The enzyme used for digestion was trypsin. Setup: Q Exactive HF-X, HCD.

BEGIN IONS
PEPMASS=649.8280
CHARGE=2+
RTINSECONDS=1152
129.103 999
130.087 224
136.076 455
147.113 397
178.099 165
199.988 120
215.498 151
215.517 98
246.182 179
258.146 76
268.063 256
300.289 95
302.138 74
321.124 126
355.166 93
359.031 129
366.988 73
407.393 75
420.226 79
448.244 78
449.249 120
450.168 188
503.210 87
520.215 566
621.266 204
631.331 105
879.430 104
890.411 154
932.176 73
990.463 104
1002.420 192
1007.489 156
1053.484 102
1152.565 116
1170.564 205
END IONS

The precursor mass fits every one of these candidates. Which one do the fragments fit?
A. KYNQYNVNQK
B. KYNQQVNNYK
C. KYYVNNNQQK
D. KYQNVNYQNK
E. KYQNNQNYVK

Choice E (KYQNNQNYVK). Matched b and y ions: 4 for A, 4 for B, 4 for C, 6 for D and 9 for E.

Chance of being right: 99%
Ion assignments: 129.103 is y1-18; 130.087 is y1-17; 136.076 is Imm-Y; 147.113 is y1; 246.182 is y2; 420.226 is b3; 520.215 is internal YQNN; 879.430 is y7; 890.411 is b7; 990.463 is y8-17; 1007.489 is y8; 1053.484 is b8; 1152.565 is b9; 1170.564 is y9